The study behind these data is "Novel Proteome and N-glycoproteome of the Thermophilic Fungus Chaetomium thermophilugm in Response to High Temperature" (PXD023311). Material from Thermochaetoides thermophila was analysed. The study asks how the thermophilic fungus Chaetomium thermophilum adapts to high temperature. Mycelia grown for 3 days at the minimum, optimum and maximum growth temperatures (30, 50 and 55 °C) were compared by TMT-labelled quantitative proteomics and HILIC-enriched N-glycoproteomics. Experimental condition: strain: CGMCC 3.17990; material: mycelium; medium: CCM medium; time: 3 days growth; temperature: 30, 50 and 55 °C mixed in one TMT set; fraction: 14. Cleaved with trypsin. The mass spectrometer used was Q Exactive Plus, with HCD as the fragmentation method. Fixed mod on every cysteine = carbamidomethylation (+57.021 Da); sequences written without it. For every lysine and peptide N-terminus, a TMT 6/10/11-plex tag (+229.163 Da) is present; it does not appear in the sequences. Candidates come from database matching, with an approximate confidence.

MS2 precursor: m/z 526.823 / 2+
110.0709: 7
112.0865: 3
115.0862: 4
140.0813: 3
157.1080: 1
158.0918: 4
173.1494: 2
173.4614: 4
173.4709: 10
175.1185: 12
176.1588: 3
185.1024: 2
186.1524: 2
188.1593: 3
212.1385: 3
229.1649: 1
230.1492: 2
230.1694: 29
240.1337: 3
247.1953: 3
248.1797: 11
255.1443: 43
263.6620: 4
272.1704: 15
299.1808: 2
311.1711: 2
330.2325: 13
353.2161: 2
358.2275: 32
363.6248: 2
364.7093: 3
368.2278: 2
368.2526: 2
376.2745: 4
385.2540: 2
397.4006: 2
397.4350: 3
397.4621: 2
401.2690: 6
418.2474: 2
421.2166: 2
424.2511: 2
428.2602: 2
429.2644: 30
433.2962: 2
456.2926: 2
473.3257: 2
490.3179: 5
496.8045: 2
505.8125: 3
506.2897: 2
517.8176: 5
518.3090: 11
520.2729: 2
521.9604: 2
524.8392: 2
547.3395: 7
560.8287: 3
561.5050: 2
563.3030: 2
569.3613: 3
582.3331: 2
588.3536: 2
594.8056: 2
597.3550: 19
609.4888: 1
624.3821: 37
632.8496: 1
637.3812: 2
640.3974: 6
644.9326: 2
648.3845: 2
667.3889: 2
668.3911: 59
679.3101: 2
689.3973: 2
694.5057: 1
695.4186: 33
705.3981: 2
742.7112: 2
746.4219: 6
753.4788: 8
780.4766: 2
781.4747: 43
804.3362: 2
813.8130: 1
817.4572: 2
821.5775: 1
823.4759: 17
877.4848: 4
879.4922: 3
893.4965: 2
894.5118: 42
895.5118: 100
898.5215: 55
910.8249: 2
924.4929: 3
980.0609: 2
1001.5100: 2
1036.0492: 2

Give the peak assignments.
112.0865: R-NH3 immonium
157.1080: y1-H2O
158.0918: y1-NH3
175.1185: y1
230.1694: intact tag
240.1337: int. APA
255.1443: y2-NH3
272.1704: y2
311.1711: int. APAA
330.2325: a1
353.2161: int. PAAL
358.2275: b1
368.2278: y3-NH3
385.2540: y3
401.2690: a2
429.2644: b2
456.2926: y4
517.8176: precursor-H2O²⁺
518.3090: precursor-NH3²⁺
569.3613: a4
597.3550: b4
624.3821: y6
640.3974: a5
668.3911: b5
695.4186: y7
753.4788: a6
781.4747: b6

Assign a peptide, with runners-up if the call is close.
QAPAALPR
Confidence: very high
Likely interfering peptide: TSLGTGAGGTGGGK, charge 3, m/z 526.97; its peaks: y1 376.2745, b2 418.2474, y2 433.2962, y3 490.3179, y4 547.3395, b4 588.3536, y5 648.3845, b5 689.3973, b6 746.4219, b7 817.4572